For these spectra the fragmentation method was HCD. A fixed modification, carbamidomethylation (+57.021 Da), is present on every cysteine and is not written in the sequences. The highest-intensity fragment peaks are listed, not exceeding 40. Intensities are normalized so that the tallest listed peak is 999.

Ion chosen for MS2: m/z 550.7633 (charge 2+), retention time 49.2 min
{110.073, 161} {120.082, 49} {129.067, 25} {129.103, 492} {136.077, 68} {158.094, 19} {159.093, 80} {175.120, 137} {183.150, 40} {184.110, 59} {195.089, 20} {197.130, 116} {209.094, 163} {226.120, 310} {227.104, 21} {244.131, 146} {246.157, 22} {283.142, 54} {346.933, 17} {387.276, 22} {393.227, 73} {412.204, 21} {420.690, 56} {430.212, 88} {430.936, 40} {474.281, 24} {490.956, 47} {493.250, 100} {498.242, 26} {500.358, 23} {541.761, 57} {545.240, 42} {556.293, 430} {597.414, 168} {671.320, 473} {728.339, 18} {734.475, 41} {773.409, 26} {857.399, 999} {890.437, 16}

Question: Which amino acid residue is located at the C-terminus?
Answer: That is arginine (R).

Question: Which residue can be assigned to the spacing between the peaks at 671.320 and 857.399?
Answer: They sit 186.079 apart, and that matches tryptophan (W) (residue mass 186.079).

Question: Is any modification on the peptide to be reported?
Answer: No, none to report.

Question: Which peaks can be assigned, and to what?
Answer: 175.120 is y1, 246.157 is y2, 393.227 is y3, 556.293 is y4, 671.320 is y5, 857.399 is y6, 493.250 is y7++, 244.131 is b2, 430.212 is b3, 545.240 is b4, 158.094 is y1-NH3, 420.690 is y6-NH3++, 226.120 is b2-H2O, 227.104 is b2-NH3, 412.204 is b3-H2O, 541.761 is precursor-H2O++, 120.082 is immonium F, 136.077 is immonium Y, 159.093 is immonium W

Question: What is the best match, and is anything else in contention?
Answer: DKWDYFAR, probability 99%

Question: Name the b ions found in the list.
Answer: b2, b3 and b4.